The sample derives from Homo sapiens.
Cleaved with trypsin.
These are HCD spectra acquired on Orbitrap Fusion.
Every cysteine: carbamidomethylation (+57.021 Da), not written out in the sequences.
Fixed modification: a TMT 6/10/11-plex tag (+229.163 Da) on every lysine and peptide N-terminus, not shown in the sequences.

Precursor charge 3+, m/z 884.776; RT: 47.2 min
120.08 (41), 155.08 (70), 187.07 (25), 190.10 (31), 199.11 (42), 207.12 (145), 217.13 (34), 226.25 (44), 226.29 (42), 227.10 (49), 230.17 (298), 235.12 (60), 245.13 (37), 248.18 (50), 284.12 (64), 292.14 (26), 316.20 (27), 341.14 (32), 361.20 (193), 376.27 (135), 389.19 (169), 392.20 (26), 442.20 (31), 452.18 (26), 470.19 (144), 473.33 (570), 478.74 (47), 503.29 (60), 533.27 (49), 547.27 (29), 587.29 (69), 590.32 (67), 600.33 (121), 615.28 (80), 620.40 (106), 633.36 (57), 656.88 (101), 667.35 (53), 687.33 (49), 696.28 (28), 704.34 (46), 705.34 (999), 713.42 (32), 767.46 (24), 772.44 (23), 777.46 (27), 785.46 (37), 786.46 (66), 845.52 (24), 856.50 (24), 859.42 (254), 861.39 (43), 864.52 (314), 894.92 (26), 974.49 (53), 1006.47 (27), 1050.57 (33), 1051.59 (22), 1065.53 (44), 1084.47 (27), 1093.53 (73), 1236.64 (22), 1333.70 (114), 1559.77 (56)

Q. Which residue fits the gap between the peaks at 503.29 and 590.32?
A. The observed gap, 87.03, agrees with the residue mass of serine (S), 87.03.

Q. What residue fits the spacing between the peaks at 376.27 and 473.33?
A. Delta = 97.06; match: proline (P) (residue mass 97.05).

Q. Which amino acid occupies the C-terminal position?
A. K, lysine.

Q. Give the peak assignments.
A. 705.34 b4; 473.33 y2; 864.52 y5; 230.17 cleaved tag; 859.42 b6; 389.19 internal PGPH; 207.12 internal PH-CO; 470.19 internal PGEGE; 376.27 y1; 1333.70 y10; 620.40 y3; 615.28 internal PGPHPE; 1093.53 b8; 155.08 internal PG; 590.32 b3; 284.12 internal EPG; 235.12 internal PH; 503.29 b2; 1559.77 y12; 667.35 y10 2+; 974.49 y16 2+; 227.10 internal PE; 687.33 b4-H2O; 1065.53 a8; 199.11 internal PE-CO; 120.08 immonium F; 245.13 internal PF; 217.13 internal PF-CO; 1050.57 y7; 341.14 internal PGEG; 547.27 b8 2+; 292.14 internal GPH; 392.20 internal PFF; 187.07 internal GE; 767.46 y4; 1236.64 y9

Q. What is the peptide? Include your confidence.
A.
- CLSDPGPHPEPGEGEPFFPK (confident)

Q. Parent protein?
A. Sodium/hydrogen exchanger 1 (SLC9A1, P19634), residues 794 to 813.